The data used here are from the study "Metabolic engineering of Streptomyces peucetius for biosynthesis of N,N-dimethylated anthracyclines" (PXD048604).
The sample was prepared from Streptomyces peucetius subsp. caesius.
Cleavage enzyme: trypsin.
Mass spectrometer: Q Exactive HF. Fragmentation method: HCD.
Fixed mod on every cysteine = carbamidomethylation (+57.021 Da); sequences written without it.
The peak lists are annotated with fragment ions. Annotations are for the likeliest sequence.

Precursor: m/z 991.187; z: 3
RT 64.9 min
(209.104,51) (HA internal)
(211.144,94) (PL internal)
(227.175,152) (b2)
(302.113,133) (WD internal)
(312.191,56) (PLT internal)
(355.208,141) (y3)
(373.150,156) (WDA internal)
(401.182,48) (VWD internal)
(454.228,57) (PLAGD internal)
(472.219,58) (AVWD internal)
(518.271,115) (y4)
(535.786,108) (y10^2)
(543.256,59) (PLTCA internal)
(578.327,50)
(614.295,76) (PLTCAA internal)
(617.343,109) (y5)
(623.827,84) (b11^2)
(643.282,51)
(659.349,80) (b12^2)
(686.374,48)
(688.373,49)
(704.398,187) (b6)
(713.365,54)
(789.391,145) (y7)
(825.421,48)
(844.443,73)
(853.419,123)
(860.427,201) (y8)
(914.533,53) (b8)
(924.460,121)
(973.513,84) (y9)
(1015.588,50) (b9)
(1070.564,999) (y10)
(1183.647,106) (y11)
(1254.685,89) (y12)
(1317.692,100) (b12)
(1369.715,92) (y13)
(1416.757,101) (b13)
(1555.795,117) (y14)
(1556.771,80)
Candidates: {"LLYDKAPLTCAAVWDALPLAGDVYHAK": 0.99}
Formula: C138H211N33O38S
Matched intensity: 85%
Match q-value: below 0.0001
Measured neutral mass: 2970.539 Da
Order taken from the database: Y3-A6, P7-L8, C10-A11, G21-D22, H25-K27